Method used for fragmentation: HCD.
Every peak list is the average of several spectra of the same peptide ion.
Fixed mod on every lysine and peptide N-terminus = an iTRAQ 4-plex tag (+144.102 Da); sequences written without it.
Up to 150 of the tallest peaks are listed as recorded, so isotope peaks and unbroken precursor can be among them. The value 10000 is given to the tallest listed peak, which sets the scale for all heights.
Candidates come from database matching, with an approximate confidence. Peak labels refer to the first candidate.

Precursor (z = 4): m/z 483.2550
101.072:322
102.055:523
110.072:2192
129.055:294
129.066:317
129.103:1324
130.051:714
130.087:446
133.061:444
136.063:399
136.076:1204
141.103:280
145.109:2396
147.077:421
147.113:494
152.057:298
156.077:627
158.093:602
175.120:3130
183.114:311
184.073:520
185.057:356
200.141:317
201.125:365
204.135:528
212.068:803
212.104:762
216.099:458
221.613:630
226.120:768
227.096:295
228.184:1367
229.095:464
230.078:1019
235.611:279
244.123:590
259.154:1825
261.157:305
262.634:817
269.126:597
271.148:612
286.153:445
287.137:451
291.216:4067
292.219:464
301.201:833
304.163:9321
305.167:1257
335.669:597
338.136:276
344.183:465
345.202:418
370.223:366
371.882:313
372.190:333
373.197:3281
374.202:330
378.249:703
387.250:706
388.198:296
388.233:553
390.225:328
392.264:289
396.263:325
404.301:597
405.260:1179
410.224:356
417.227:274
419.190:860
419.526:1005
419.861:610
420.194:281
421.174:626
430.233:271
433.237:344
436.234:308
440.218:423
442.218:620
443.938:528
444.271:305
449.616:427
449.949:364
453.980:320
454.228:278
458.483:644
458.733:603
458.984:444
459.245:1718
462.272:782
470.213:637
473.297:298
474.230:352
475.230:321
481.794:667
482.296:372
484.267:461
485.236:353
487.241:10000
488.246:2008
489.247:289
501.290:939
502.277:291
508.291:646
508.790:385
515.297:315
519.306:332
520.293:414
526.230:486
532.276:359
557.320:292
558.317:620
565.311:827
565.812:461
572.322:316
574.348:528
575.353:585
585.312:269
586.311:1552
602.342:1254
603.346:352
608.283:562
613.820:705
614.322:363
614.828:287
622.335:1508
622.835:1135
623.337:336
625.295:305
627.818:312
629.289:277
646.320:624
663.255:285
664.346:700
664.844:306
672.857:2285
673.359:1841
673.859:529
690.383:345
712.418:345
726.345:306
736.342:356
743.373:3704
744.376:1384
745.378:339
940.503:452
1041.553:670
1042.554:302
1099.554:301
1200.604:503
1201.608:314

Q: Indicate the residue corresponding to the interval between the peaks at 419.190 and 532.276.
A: A residue mass of 113.084, that of leucine or isoleucine (L/I), matches the observed gap of 113.086.

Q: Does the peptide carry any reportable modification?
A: No, there is none to report.

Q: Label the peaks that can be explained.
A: [(487.24, "b(3)"), (304.16, "y(2)"), (743.37, "y(6)"), (373.20, "b(2)"), (175.12, "y(1)"), (145.11, "whole tag"), (672.86, "y(10)++"), (488.25, "b(3) isotope"), (673.36, "y(10)++ isotope"), (259.15, "b(1)"), (459.25, "a(3)"), (586.31, "b(4)"), (622.34, "y(9)++"), (744.38, "y(6) isotope"), (305.17, "y(2) isotope"), (602.34, "internal TNNK"), (622.84, "y(9)++ isotope"), (501.29, "internal NNK"), (419.19, "y(3)"), (565.31, "y(8)++"), (212.10, "internal PN"), (387.25, "internal NK"), (613.82, "y(9)-NH3++"), (664.35, "y(10)-NH3++"), (508.29, "y(7)++"), (470.21, "b(3)-NH3"), (646.32, "y(5)"), (558.32, "a(4)"), (158.09, "y(1)-NH3"), (673.86, "y(10)++ 2nd isotope"), (102.06, "imm(E)"), (229.10, "internal NN"), (565.81, "y(8)++ isotope"), (216.10, "internal TN"), (287.14, "y(2)-NH3"), (286.15, "y(2)-H2O"), (440.22, "internal PNID"), (345.20, "a(2)"), (508.79, "y(7)++ isotope"), (201.13, "internal VT"), (614.32, "y(9)-NH3++ isotope"), (532.28, "y(4)"), (603.35, "internal TNNK isotope"), (745.38, "y(6) 2nd isotope"), (623.34, "y(9)++ 2nd isotope"), (372.19, "y(6)++"), (374.20, "b(2) isotope"), (183.11, "internal VT-H2O"), (664.84, "y(10)-NH3++ isotope"), (726.35, "y(6)-NH3"), (489.25, "b(3) 2nd isotope"), (614.83, "y(9)-NH3++ 2nd isotope"), (420.19, "y(3) isotope"), (629.29, "y(5)-NH3")]

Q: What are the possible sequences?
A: NNNVTNNKPNIDER - 99%

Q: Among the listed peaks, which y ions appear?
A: y1, y2, y3, y4, y5, y6, y7, y8, y9 and y10.

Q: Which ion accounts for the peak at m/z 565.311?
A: Peak m/z 565.311 -> y(8)++: the last 8 residues (NKPNIDER), charge 2+.